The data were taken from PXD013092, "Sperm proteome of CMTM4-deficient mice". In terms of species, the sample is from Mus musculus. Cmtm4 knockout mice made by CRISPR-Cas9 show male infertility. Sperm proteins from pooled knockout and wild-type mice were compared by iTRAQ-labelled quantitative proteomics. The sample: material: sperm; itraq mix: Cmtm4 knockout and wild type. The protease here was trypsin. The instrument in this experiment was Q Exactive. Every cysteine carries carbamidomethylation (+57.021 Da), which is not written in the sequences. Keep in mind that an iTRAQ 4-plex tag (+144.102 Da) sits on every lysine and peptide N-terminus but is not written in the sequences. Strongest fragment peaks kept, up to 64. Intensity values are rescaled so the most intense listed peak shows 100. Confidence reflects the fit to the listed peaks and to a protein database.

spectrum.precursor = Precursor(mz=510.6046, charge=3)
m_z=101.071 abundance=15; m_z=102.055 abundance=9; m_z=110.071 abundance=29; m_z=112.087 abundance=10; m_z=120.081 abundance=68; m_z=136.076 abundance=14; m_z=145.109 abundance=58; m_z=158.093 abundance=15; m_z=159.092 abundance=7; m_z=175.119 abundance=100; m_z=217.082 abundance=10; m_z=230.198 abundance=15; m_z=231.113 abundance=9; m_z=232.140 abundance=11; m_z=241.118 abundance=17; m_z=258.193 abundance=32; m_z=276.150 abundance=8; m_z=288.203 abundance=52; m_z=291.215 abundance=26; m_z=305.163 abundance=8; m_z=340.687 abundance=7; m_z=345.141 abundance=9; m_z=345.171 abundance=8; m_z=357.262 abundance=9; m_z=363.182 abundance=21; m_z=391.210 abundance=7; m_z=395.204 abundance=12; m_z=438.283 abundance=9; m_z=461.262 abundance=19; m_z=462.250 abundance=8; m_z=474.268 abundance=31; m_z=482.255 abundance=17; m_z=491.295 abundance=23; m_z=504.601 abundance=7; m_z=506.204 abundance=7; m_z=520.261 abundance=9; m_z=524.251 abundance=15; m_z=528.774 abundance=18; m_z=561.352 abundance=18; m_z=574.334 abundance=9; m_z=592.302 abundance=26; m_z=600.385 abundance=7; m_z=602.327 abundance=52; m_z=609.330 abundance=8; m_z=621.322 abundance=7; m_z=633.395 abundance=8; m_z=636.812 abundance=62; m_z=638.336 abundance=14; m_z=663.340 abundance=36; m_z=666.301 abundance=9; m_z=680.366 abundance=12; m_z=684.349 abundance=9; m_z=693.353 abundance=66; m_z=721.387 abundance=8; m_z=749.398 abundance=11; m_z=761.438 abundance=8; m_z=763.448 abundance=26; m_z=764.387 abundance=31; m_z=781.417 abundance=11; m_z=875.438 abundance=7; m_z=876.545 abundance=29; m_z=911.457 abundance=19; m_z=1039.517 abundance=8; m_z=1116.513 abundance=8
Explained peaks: y_1 +R at 175.119, y_4 +MFR at 609.330, y_5 +A at 680.366, y_5^2+ at 340.687, y_6 +T at 781.417, y_6^2+ at 391.210, y_8^2+ +QF at 528.774, y_10^2+ +SE at 636.812, b_1 +I at 258.193, b_3 +SE at 474.268, b_4 +Q at 602.327, b_5 +F at 749.398, y_1-17 at 158.093, y_3-17 at 461.262, y_4-17 at 592.302, y_5-17 at 663.340, y_6-17 at 764.387, y_7-17 at 911.457, y_8-17 at 1039.517, y_8-17^2+ at 520.261, a_1 at 230.198, a_4 at 574.334, precursor-18^3+ at 504.601, internal SE at 217.082, internal SEQ at 345.141, immonium Q at 101.071, immonium E at 102.055, immonium R-17 at 112.087, immonium F at 120.081, intact tag at 145.109
Peptide candidates:
1. ISEQFTAMFRR, almost certain, 99%
Elemental formula: C65[13C]3H108N19[15N]O18S
Theoretical neutral mass: 1528.7942 Da
Bond coverage: 7 of 10
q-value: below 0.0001
Observed mass: 1528.792 Da